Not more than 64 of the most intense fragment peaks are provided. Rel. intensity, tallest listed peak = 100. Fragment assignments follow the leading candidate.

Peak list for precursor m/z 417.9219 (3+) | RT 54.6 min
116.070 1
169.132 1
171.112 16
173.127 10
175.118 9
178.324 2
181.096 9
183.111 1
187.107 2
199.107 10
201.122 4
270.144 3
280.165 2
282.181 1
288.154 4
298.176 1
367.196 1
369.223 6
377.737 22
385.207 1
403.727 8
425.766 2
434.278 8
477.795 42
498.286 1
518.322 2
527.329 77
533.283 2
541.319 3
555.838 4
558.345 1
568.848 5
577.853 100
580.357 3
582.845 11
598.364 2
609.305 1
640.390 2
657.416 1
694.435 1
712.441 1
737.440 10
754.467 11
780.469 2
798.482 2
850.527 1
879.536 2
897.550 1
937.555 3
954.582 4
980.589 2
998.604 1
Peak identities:
- 175.118: y1
- 558.345: y4
- 657.416: y5
- 754.467: y6
- 377.737: y6 2+
- 434.278: y7 2+
- 954.582: y8
- 477.795: y8 2+
- 527.329: y9 2+
- 577.853: y10 2+
- 199.107: b2
- 298.176: b3
- 385.207: b4
- 498.286: b5
- 541.319: y4-NH3
- 640.390: y5-NH3
- 737.440: y6-NH3
- 369.223: y6-NH3 2+
- 850.527: y7-NH3
- 425.766: y7-NH3 2+
- 937.555: y8-NH3
- 518.322: y9-H2O 2+
- 568.848: y10-H2O 2+
- 181.096: b2-H2O
- 280.165: b3-H2O
- 367.196: b4-H2O
- 171.112: a2
- 173.127: internal TV-CO
- 183.111: internal TV-H2O
- 187.107: internal VS
- 201.122: internal TV
- 270.144: internal TVS-H2O
- 288.154: internal TVS
- 580.357: internal PVNLR
Peptide: PTVSLPVNLRR
P(correct): 99%
Chemical formula: C55H98N18O15 | Calculated monoisotopic mass: 1250.7459 Da | Neutral mass: 1250.744 Da | Termini: one end was not made by the enzyme | Order not fixed by the main ion series: N8-R10

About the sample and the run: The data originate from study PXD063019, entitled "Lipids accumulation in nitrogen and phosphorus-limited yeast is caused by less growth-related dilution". Organisms in this study: Yarrowia lipolytica and Rhodotorula toruloides. Recorded for this sample: strain: IFO0880; material: cells; method: label-free data-dependent acquisition, Orbitrap Fusion Lumos. Peptides were produced with trypsin as the protease. Fragmented by HCD.